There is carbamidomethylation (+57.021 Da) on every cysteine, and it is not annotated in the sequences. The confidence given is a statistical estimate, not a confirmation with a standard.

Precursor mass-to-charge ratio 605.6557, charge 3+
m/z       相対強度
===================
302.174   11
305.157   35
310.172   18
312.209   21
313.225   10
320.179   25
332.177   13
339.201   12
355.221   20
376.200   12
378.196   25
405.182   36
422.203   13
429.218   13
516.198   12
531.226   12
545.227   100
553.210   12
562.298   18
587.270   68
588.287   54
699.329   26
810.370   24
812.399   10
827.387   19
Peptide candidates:
1. QPLTSPSALVDSKQESK - 45%
2. LLQFLVDSSGDGVEAVR(+10) - 15%
Another sequence also explains some of the peaks.
Precursor neutral mass: 1813.945 Da
Labelled peaks (first sequence): y(5)++ at 310.172, b(3)+ at 339.201

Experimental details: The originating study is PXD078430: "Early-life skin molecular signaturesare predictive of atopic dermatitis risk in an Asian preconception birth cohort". The sample was obtained from Homo sapiens. Recorded for this sample: material: skin tape strip (antecubital fossa); time: week 1. The protease here was trypsin. Acquired on Orbitrap Eclipse with HCD.